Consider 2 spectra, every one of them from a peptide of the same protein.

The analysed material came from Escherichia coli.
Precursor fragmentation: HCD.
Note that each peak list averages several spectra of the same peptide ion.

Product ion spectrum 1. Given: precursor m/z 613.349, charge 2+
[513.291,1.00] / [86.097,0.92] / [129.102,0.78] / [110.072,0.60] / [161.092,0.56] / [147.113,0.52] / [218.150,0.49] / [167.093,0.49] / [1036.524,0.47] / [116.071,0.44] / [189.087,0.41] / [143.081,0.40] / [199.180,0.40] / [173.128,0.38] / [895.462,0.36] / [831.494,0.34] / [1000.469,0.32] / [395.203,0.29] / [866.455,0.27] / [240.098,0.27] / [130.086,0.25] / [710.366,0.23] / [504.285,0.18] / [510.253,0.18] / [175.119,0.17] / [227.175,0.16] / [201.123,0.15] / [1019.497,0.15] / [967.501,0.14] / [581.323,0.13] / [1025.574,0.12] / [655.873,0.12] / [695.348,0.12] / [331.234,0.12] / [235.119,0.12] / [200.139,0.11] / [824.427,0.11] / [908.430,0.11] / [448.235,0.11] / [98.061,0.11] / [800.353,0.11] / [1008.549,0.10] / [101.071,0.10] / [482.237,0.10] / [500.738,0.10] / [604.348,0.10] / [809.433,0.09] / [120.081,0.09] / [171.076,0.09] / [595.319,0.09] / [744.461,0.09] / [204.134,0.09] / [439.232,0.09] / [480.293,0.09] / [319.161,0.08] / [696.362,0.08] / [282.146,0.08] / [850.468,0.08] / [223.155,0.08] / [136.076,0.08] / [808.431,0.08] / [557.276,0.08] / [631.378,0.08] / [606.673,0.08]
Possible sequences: {"TVH(cam)SLTQALAK": 0.99}
Ion assignments:
| m/z | ion |
|---|---|
| 86.097 | Imm-L/I |
| 101.071 | Imm-Q |
| 110.072 | Imm-H |
| 129.102 | y1-H2O |
| 130.086 | y1-NH3 |
| 147.113 | y1 |
| 173.128 | a2 |
| 200.139 | y2-H2O |
| 201.123 | b2 |
| 218.150 | y2 |
| 331.234 | y3 |
| 395.203 | b3 |
| 439.232 | b8-H2O++ |
| 448.235 | b8++ |
| 482.237 | b4 |
| 504.285 | y9-H2O++ |
| 513.291 | y9++ |
| 595.319 | b5 |
| 604.348 | precursor-H2O++ |
| 631.378 | y6 |
| 696.362 | b6 |
| 744.461 | y7 |
| 824.427 | b7 |
| 831.494 | y8 |
| 895.462 | b8 |
| 1008.549 | b9 |
| 1025.574 | y9 |

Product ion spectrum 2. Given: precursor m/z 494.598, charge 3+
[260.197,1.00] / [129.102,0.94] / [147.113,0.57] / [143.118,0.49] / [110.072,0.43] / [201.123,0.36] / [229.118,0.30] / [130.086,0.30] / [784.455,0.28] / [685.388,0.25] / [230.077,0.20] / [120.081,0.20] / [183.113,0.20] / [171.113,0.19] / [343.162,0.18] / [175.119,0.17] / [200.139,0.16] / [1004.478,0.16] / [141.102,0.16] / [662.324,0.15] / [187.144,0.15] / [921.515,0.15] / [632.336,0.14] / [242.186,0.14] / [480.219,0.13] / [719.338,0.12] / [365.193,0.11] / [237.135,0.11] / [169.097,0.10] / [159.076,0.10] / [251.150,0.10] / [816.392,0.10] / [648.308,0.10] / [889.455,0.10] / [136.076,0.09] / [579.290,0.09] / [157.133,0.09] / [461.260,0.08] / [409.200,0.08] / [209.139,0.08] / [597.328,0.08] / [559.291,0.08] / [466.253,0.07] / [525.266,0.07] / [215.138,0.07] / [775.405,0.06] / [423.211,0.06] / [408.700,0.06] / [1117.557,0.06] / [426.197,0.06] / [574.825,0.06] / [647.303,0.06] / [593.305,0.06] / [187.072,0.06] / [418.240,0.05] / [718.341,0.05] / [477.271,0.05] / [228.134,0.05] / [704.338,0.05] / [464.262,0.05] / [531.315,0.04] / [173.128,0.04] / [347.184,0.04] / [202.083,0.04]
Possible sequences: {"LDNLHVAM(cam)VGDLK": 0.98}
Ion assignments:
| m/z | ion |
|---|---|
| 110.072 | Imm-H |
| 129.102 | y1-H2O |
| 130.086 | y1-NH3 |
| 147.113 | y1 |
| 201.123 | a2 |
| 229.118 | b2 |
| 242.186 | y2-H2O |
| 260.197 | y2 |
| 343.162 | b3 |
| 365.193 | internal-NLH |
| 464.262 | internal-NLHV |
| 480.219 | internal-DNLH |
| 531.315 | y5 |
| 593.305 | b5 |

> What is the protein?
Aspartate carbamoyltransferase catalytic subunit (pyrB, P0A786).

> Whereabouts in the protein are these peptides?
LDNLHVAMVGDLK (153-165), TVHSLTQALAK (169-179).

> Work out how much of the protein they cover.
24 of 311 residues (8%).